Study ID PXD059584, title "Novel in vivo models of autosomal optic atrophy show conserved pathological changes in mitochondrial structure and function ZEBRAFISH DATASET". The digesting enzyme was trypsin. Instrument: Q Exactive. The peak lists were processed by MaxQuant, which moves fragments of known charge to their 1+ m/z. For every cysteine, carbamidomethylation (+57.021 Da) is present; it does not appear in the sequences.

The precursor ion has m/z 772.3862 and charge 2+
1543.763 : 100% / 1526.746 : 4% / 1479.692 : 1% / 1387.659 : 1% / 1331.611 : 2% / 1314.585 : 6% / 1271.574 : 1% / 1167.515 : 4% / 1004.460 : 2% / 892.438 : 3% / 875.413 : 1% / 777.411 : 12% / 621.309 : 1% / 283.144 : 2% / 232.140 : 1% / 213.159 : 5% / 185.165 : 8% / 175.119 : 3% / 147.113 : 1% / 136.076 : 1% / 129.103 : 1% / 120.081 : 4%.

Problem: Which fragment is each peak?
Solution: y1 +R 175.119 | y2 +G 232.140 | y5 +NFQ 621.309 | y6 +R 777.411 | y7 +D 892.438 | y10 +FYE 1331.611 | b2 +VI 213.159 | y7-NH3 875.413 | y8-NH3 1004.460 | y9-NH3 1167.515 | y10-NH3 1314.585 | a2 185.165 | parent 1543.763 | imm(F) 120.081 | imm(Y) 136.076

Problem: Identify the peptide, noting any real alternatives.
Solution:
- VIFYEDRNFQGR 98%